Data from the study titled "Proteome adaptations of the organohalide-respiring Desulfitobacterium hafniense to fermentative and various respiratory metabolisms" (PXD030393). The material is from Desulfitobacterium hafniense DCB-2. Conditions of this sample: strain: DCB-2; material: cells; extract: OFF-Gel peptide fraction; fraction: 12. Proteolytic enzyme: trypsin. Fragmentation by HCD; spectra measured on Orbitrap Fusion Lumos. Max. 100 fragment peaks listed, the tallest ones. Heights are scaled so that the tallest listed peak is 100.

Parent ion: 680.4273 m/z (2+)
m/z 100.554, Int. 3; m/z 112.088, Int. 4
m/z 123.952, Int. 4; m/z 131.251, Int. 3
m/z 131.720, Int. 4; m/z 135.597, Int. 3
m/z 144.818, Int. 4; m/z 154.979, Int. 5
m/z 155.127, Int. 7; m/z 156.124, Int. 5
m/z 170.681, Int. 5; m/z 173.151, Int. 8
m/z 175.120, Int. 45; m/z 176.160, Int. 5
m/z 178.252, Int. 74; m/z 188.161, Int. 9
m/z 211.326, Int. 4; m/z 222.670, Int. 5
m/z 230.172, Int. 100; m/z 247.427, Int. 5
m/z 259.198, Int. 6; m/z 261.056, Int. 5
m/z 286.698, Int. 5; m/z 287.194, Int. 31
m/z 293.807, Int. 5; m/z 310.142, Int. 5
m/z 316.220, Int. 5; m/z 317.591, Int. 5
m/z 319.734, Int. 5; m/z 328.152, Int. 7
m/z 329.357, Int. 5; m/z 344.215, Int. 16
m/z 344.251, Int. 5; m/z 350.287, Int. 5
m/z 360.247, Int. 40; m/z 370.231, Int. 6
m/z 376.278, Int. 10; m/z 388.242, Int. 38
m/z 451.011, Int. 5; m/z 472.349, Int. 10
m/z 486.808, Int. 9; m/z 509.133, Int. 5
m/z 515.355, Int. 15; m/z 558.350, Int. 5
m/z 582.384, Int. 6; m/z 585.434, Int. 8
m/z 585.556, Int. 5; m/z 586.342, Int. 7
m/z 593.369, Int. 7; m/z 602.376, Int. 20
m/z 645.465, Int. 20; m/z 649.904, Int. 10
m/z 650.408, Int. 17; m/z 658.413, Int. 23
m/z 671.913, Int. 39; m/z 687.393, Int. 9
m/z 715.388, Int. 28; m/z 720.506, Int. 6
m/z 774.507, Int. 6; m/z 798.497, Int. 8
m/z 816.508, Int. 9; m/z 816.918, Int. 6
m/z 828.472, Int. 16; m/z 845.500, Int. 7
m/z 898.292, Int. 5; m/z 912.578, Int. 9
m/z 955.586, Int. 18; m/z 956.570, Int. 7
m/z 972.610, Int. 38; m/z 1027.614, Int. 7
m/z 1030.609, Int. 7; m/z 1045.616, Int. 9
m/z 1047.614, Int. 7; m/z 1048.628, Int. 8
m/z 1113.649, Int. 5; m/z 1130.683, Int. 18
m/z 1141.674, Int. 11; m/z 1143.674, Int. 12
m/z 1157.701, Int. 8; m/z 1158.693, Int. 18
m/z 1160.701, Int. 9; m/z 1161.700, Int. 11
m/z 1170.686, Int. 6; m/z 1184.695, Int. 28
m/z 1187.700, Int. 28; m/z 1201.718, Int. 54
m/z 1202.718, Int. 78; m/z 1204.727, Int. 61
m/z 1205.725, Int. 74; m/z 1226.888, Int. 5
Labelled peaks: 175.120 -> y1 +R, 645.465 -> y3 +LK[TMT6plex], 774.507 -> y4 +E, 972.610 -> y6 +PT, 486.808 -> y6 2+, 287.194 -> b1 +[TMT6plex]-G, 388.242 -> b2 +T, 586.342 -> b4 +PT, 715.388 -> b5 +E, 828.472 -> b6 +L, 593.369 -> b7 2+ +K[TMT6plex], 515.355 -> y2-NH3, 955.586 -> y6-NH3, 370.231 -> b2-H2O, 259.198 -> a1, 360.247 -> a2, 558.350 -> a4, 687.393 -> a5, 671.913 -> precursor-NH3 2+, 310.142 -> internal-PTE-H2O, 328.152 -> internal-PTE, 798.497 -> internal-PTELK[TMT6plex], 112.088 -> Imm-R-NH3, 230.172 -> intact tag
Possible identities: {"[TMT6plex]-GTPTELK[TMT6plex]R": 0.98}
Mods: a TMT 6/10/11-plex tag on the N-terminus and a TMT 6/10/11-plex tag on K7; Monoisotopic mass: 1358.8287 Da; Intensity explained: 37%; Bond coverage: 6 of 7; Protein's organism: Desulfitobacterium hafniense; Order not fixed by the main ion series: P3-T4